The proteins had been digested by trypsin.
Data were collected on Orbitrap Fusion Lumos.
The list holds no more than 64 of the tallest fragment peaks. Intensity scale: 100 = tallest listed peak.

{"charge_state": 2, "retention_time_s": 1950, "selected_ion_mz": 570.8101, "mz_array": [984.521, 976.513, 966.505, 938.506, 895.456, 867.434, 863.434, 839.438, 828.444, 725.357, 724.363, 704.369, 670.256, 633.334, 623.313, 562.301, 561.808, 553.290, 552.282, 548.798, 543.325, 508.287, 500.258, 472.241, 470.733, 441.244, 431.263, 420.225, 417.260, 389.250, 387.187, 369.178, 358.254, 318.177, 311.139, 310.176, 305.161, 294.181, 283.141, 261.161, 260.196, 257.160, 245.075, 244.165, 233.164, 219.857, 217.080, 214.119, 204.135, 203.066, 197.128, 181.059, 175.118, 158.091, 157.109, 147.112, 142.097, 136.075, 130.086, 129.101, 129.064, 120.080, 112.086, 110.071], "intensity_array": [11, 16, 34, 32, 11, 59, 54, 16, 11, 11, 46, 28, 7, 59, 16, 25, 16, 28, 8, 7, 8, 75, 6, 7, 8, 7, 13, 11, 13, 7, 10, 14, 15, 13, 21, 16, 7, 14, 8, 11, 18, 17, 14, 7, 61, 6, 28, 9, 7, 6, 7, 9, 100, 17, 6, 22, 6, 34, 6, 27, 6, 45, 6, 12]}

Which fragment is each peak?
  175.118 y(1)
  508.287 y(4)
  623.313 y(5)
  724.363 y(6)
  261.161 b(2)
  417.260 b(3)
  633.334 b(5)
  704.369 b(6)
  867.434 b(7)
  966.505 b(8)
  157.109 y(1)-H2O
  158.091 y(1)-NH3
  257.160 y(2)-NH3
  420.225 y(3)-NH3
  863.434 y(7)-NH3
  976.513 y(8)-NH3
  233.164 a(2)
  839.438 a(7)
  938.506 a(8)
  561.808 p-H2O²⁺
  562.301 p-NH3²⁺
  217.080 internal TD
  112.086 immonium R-NH3
  120.080 immonium F
  136.075 immonium Y

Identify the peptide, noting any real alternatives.
FIRTDAYVR (almost certain, 99%)

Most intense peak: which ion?
The peak at m/z 175.118 belongs to y(1), i.e. the last residue (R), charge 1+.

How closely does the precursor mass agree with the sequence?
The error is -2.7 ppm, given a calculated m/z of 570.8116.

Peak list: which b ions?
b2, b3, b5, b6, b7 and b8.